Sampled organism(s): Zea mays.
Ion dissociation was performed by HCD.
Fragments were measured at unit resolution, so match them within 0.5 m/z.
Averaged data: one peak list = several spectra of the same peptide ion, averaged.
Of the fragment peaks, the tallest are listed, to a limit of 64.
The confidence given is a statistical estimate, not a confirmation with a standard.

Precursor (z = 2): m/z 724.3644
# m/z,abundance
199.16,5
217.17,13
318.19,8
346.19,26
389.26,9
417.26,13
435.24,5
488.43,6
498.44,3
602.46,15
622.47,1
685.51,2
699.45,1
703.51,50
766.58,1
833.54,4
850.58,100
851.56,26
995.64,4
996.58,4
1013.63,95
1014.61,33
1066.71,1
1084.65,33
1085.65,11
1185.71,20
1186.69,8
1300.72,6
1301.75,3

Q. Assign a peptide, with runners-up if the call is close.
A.
  FDTAYFTNLLSR | confident, 99%

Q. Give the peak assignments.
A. 850.58 (y7), 1013.63 (y8), 703.51 (y6), 1014.61 (y8 iso1), 1084.65 (y9), 346.19 (b3-H2O), 851.56 (y7 iso1), 1185.71 (y10), 602.46 (y5), 417.26 (b4-H2O), 1085.65 (y9 iso1), 1186.69 (b10), 1300.72 (y11), 488.43 (y4), 435.24 (b4), 996.58 (y8-NH3), 995.64 (y8-H2O), 833.54 (y7-NH3), 1301.75 (y11 iso1), 498.44 (y8-H2O++), 685.51 (y6-H2O), 1066.71 (y9-H2O)

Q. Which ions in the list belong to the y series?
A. y4, y5, y6, y7, y8, y9, y10 and y11.

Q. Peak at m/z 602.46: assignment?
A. m/z 602.46 is due to y5, that is, the last 5 residues (NLLSR), charge 1+.

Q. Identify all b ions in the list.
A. b4 and b10.